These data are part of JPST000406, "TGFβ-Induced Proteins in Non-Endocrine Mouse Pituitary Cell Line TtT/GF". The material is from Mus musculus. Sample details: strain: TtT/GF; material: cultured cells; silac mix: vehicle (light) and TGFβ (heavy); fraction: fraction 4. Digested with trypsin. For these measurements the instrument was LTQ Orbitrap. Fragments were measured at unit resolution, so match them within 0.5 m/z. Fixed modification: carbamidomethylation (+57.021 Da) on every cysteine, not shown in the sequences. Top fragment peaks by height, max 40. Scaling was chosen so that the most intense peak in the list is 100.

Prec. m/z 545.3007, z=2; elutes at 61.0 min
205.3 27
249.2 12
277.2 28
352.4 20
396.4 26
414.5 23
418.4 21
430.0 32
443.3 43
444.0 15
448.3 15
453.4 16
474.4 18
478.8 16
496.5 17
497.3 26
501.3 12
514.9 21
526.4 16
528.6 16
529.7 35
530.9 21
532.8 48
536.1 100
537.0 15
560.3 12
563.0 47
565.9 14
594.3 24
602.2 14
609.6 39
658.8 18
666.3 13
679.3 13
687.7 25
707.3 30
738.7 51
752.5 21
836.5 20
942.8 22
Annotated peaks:
ion	m/z
b2	205.3
b3	352.4
y7²⁺	443.3
y4	496.5
precursor-H2O²⁺	536.1
y5	609.6
y6	738.7
b7	836.5
y8	942.8
Call: FGFEIIETK[+6.0201]
Confidence: high, 99%
Lower-ranked matches: none
Molecular formula: C46[13C]6H78N10O15
Monoisotopic mass: 1088.5849 Da
Error: +1.7 ppm
Bonds covered: 6 of 8
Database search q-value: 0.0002
Organism: Mus musculus